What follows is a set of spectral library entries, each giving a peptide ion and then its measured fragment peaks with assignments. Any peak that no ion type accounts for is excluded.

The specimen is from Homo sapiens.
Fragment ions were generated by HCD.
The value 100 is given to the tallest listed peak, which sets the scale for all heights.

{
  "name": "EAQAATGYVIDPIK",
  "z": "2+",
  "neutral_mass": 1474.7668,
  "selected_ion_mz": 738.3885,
  "mz": [101.071, 129.102, 147.112, 173.092, 183.077, 183.149, 200.103, 211.144, 311.135, 329.145, 357.250, 382.171, 472.275, 585.359, 684.430, 904.509, 1005.553, 1006.555, 1076.594, 1147.633],
  "I": [59, 46, 60, 16, 22, 16, 19, 17, 100, 49, 81, 23, 17, 15, 18, 66, 63, 68, 53, 23],
  "annotation": ["imm Q", "y1-H2O", "y1", "a2", "b2-H2O", "int(PI-CO)", "int(AQ)", "int(PI)", "b3-H2O", "b3", "y3", "b4-H2O", "y4", "y5", "y6", "y8", "y9", "y9 M+1", "y10", "y11"]
}
Confidence: 99%

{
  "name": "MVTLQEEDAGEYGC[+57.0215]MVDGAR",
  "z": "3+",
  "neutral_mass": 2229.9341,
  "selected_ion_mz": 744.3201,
  "mz": [175.119, 187.072, 187.144, 201.124, 203.121, 215.139, 218.060, 231.115, 242.151, 244.093, 258.110, 303.178, 314.152, 332.164, 343.197, 404.676, 418.204, 472.244, 514.719, 517.274, 573.306, 648.312, 702.353, 808.343, 814.371, 865.364, 946.421, 1028.423, 1074.474, 1075.483, 1185.498, 1203.517, 1214.495],
  "I": [22, 13, 7, 7, 16, 7, 8, 8, 6, 7, 4, 57, 7, 9, 8, 7, 34, 4, 7, 42, 7, 42, 4, 39, 4, 100, 10, 37, 9, 12, 7, 13, 9],
  "annotation": ["y1", "int(DA)", "int(TL-CO)", "int(VT)", "a2", "int(TL)", "int(GC[+57.0215])", "b2", "int(LQ)", "int(DAG)", "int(QE)", "y3", "b3-H2O", "b3", "int(TLQ)", "y7++", "y4", "int(TLQE)", "y9++", "y5", "b5", "y6", "b6", "y7", "b7-NH3", "y8", "b8", "y9", "b10", "b10 M+1", "b11-H2O", "b11", "y11"]
}
Confidence: 99%